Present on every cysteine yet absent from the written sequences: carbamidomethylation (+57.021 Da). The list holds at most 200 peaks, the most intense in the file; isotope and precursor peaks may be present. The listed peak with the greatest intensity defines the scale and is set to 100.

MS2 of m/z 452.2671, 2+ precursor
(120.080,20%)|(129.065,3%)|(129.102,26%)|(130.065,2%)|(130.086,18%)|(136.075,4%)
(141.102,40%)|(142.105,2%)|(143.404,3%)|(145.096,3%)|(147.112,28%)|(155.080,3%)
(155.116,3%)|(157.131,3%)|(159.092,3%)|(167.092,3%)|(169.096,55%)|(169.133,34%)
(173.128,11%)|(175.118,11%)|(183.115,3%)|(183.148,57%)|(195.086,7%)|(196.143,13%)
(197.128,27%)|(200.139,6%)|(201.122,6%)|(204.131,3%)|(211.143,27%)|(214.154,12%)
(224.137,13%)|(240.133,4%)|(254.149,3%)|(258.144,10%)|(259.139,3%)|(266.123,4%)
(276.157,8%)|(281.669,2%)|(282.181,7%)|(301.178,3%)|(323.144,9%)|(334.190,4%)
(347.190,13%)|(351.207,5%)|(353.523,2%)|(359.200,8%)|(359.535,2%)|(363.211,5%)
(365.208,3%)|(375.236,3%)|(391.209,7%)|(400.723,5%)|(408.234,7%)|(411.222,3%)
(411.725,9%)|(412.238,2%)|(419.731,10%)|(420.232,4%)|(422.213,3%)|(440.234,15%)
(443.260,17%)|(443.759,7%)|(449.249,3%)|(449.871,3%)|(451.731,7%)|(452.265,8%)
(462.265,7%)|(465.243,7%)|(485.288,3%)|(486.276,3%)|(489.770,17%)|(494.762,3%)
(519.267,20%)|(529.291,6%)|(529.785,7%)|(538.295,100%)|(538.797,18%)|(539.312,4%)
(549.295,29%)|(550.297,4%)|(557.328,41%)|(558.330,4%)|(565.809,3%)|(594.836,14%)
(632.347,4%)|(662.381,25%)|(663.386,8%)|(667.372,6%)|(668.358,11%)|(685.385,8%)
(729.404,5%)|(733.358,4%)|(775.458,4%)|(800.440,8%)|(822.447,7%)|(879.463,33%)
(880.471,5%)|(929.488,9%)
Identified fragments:
y1 +R	175.118
y3 +VT	375.236
y4 +S	462.265
y5 +S	549.295
y6 +L	662.381
y7 +L	775.458
b5	529.291
b7 +VT	729.404
y2-NH3	259.139
b2-H2O	224.137
a2	214.154
parent-H2O(2+)	443.260
parent(2+)	452.265
parent-H2O(2+) 13C	443.759
y5 13C	550.297
y6 13C	663.386
ID: QLLSSVTR
Probability correct: 0.90
Modified residues: none; Formula: C38H70N12O13; Monoisotopic mass: 902.5185 Da; Cleavages seen: 6 of 7; Measured neutral mass: 902.520 Da

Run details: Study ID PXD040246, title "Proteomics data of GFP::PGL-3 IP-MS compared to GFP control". Origin (species): Caenorhabditis elegans. Cleavage enzyme: trypsin. Tandem mass spectra were obtained on Orbitrap Exploris 480 by means of HCD fragmentation.